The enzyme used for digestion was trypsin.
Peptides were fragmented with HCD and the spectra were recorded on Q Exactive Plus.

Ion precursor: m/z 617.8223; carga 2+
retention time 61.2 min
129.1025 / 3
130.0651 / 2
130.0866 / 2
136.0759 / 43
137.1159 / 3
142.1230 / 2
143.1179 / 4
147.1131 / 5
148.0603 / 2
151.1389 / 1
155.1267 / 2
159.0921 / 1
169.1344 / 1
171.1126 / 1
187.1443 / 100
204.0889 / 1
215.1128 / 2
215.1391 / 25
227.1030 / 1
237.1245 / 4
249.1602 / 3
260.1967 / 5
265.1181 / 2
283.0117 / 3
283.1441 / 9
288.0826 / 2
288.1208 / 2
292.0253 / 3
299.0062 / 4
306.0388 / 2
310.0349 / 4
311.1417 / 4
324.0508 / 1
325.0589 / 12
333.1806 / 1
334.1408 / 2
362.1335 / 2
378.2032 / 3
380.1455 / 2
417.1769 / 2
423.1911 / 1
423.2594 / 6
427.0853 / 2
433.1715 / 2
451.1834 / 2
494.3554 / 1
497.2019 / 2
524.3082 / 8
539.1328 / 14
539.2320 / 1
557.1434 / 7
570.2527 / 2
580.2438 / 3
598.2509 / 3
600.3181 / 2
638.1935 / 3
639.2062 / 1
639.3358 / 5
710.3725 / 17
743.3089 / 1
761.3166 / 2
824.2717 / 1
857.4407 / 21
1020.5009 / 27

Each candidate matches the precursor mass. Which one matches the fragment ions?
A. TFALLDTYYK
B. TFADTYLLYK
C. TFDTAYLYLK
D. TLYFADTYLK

D (TLYFADTYLK). Matches (b and y ions) = 1 for A, 2 for B, 3 for C and 10 for D.

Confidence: secure, 99%
Matched peaks:
ion	m/z
y1+	147.1131
y2+	260.1967
y3+	423.2594
y4+	524.3082
y5+	639.3358
y6+	710.3725
y7+	857.4407
y8+	1020.5009
b2+	215.1391
b3+	378.2032
y1-H2O+	129.1025
y1-NH3+	130.0866
a2+	187.1443
internal-TY-CO	237.1245
internal-TY	265.1181
internal-YF-CO	283.1441
internal-ADT	288.1208
internal-YF	311.1417
internal-FAD	334.1408
internal-DTY-H2O	362.1335
internal-DTY	380.1455
internal-ADTY	451.1834
internal-YFAD	497.2019
immonium Y	136.0759